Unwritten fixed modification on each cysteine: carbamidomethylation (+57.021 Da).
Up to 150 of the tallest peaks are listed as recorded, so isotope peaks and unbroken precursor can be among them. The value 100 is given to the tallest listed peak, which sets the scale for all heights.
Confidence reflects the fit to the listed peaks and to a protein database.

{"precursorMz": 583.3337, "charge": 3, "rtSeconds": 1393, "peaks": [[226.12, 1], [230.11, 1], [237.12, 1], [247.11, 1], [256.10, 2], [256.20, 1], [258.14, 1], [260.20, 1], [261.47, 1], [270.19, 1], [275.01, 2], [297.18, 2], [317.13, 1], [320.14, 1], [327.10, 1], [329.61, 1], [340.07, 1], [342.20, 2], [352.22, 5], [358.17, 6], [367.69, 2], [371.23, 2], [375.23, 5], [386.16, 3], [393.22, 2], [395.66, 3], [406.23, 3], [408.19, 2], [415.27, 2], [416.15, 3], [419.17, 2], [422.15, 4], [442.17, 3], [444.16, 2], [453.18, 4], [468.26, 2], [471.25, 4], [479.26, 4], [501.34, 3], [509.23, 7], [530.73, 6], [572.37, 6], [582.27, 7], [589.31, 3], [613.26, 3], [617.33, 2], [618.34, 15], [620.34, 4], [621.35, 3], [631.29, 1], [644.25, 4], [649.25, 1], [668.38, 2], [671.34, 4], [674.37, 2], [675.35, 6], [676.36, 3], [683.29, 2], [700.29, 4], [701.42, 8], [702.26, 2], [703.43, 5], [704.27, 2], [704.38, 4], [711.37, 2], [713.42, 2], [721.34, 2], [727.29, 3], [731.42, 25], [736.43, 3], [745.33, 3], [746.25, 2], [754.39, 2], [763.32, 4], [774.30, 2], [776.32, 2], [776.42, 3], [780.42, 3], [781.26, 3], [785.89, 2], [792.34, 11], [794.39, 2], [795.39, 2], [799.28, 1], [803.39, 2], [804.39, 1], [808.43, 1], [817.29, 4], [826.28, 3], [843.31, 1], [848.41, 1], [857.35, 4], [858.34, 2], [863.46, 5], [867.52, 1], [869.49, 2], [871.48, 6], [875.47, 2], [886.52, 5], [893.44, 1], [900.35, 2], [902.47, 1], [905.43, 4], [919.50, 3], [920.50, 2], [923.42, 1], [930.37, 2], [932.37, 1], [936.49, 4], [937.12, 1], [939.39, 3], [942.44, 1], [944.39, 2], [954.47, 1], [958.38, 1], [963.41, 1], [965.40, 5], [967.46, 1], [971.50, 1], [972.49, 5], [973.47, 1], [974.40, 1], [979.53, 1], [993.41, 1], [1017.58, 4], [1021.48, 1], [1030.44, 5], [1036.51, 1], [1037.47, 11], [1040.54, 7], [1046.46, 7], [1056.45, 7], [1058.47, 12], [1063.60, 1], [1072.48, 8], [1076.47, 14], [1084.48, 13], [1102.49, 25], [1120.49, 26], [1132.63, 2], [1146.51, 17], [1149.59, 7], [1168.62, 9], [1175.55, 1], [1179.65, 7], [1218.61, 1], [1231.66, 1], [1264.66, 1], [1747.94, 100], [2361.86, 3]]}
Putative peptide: GRQYLIMGKEALQIK (0.90)
Modifications: none
Theoretical neutral mass: 1746.9815 Da
Share of listed intensity explained: 13%
Bonds covered: 8 of 14
From protein: Complement C5 (C5, P01031)
Neutral mass: 1746.979 Da
Ion assignments: 260.20 is y2 | 501.34 is y4 | 572.37 is y5 | 701.42 is y6 | 415.27 is y7++ | 886.52 is y8 | 1017.58 is y9 | 618.34 is b5 | 731.42 is b6 | 919.50 is b8 | 371.23 is y3-NH3 | 713.42 is b6-H2O | 902.47 is b8-NH3 | 703.43 is a6 | 920.50 is b8 M+1

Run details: organism=Homo sapiens. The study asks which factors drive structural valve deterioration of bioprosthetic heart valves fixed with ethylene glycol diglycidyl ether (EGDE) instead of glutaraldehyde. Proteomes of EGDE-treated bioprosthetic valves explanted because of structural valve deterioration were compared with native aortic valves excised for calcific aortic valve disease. enzyme=trypsin. Source instrument: maXis.